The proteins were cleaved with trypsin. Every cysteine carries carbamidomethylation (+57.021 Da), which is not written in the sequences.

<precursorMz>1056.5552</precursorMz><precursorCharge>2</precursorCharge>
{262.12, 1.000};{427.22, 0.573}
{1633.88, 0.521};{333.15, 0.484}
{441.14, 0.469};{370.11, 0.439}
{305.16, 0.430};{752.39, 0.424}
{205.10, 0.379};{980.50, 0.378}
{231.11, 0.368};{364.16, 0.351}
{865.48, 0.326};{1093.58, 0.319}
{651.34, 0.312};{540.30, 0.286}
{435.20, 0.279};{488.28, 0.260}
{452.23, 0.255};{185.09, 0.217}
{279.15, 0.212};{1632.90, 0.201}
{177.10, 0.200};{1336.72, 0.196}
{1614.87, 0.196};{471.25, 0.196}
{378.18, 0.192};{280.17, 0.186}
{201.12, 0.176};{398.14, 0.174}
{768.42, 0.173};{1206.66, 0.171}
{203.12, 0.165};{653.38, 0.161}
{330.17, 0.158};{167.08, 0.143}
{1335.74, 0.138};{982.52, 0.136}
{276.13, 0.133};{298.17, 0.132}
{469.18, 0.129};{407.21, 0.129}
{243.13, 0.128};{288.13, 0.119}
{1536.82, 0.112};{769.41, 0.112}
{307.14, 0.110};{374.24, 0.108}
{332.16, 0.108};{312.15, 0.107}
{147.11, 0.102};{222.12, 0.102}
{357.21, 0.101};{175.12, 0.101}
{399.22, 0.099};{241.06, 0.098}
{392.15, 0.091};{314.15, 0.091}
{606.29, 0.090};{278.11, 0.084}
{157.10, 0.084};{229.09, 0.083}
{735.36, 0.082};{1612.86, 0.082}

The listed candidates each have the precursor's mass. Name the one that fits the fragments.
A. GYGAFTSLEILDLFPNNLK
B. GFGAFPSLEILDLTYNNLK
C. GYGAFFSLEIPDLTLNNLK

B
Matched ions (b and y): 4 for A, 14 for B and 4 for C.

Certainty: secure, 99%
Annotation:
147.11,y1
177.10,a2
205.10,b2
262.12,b3
276.13,internal-FGA
280.17,internal-PSL-H2O
298.17,internal-PSL
305.16,a4
312.15,internal-SLE-H2O
314.15,internal-FPS-H2O
330.17,internal-SLE
332.16,internal-FPS
333.15,b4
357.21,y3-NH3
374.24,y3
392.15,internal-YNN
427.22,internal-PSLE
471.25,y4-NH3
488.28,y4
540.30,internal-PSLEI
651.34,y5
653.38,internal-PSLEIL
735.36,y6-NH3
752.39,y6
768.42,y13^2
865.48,y7
980.50,y8
1093.58,y9
1206.66,y10
1614.87,y14-H2O
1632.90,y14